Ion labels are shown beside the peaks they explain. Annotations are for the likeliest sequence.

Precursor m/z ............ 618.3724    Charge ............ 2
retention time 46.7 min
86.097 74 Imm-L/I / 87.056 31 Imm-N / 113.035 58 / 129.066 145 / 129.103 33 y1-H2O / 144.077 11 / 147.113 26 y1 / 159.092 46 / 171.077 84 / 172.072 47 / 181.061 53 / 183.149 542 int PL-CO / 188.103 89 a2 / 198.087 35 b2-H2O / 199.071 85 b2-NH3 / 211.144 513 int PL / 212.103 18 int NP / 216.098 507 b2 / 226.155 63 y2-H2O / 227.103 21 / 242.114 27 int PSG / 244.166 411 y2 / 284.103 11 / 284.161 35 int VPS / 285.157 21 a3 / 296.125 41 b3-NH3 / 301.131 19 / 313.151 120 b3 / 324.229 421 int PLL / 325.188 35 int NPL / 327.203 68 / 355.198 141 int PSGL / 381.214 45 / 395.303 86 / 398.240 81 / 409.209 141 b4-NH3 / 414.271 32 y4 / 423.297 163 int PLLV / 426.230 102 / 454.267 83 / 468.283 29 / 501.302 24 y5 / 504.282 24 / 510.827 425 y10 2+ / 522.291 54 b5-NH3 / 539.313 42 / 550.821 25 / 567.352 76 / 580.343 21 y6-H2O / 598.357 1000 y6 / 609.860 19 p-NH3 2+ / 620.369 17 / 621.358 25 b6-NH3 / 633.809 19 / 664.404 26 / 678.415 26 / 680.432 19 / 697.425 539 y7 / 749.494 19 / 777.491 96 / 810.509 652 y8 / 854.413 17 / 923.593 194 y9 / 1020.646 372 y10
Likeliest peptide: TNPLLVPSGLPK [near certain, 99%]
Calculated mass: 1234.7285 Da | Bonds covered: 9 of 11 | Source protein: oligopeptidase A (prlC, A0A6L9JNL0) | Taxon: Photorhabdus laumondii | Residues whose order the peaks leave open: T1-N2, G9-L10

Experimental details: organism=Photorhabdus laumondii. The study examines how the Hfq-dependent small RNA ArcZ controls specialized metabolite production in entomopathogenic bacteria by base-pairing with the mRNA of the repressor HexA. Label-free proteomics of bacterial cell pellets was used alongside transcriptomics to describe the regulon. The protease used was trypsin. Instrument: Q Exactive.